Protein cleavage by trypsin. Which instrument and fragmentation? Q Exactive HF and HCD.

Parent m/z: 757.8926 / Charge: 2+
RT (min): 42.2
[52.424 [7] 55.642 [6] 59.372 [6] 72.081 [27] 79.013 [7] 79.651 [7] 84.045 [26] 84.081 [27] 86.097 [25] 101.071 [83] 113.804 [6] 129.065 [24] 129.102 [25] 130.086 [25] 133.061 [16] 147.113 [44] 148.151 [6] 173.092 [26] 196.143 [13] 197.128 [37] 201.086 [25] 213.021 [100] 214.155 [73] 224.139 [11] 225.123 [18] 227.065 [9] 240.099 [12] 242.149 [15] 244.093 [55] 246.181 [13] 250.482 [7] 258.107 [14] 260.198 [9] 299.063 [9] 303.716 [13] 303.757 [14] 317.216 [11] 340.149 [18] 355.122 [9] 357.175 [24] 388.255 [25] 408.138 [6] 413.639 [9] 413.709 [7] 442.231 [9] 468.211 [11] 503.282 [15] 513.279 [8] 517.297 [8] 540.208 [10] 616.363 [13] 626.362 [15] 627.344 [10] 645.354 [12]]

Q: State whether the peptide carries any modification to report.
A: Modifications to report: none.

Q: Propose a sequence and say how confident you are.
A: QIDQANTQIDAAVK 99%

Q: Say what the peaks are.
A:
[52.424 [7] [unassigned] 55.642 [6] [unassigned] 59.372 [6] [unassigned] 72.081 [27] [imm V] 79.013 [7] [unassigned] 79.651 [7] [unassigned] 84.045 [26] [imm Q-NH3] 84.081 [27] [imm K-NH3] 86.097 [25] [imm L/I] 101.071 [83] [a1] 113.804 [6] [unassigned] 129.065 [24] [unassigned] 129.102 [25] [y1-H2O] 130.086 [25] [y1-NH3] 133.061 [16] [unassigned] 147.113 [44] [y1] 148.151 [6] [unassigned] 173.092 [26] [unassigned] 196.143 [13] [unassigned] 197.128 [37] [unassigned] 201.086 [25] [unassigned] 213.021 [100] [unassigned] 214.155 [73] [a2] 224.139 [11] [b2-H2O] 225.123 [18] [b2-NH3] 227.065 [9] [unassigned] 240.099 [12] [unassigned] 242.149 [15] [b2] 244.093 [55] [int. DQ] 246.181 [13] [y2] 250.482 [7] [unassigned] 258.107 [14] [int. DAA] 260.198 [9] [unassigned] 299.063 [9] [unassigned] 303.716 [13] [unassigned] 303.757 [14] [unassigned] 317.216 [11] [y3] 340.149 [18] [b3-NH3] 355.122 [9] [unassigned] 357.175 [24] [b3] 388.255 [25] [y4] 408.138 [6] [unassigned] 413.639 [9] [unassigned] 413.709 [7] [unassigned] 442.231 [9] [unassigned] 468.211 [11] [b4-NH3] 503.282 [15] [y5] 513.279 [8] [unassigned] 517.297 [8] [unassigned] 540.208 [10] [unassigned] 616.363 [13] [y6] 626.362 [15] [unassigned] 627.344 [10] [unassigned] 645.354 [12] [unassigned]]

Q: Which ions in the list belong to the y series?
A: y1, y2, y3, y4, y5 and y6.

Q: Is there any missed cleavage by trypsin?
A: The peptide contains none.

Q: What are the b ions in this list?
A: b2 and b3.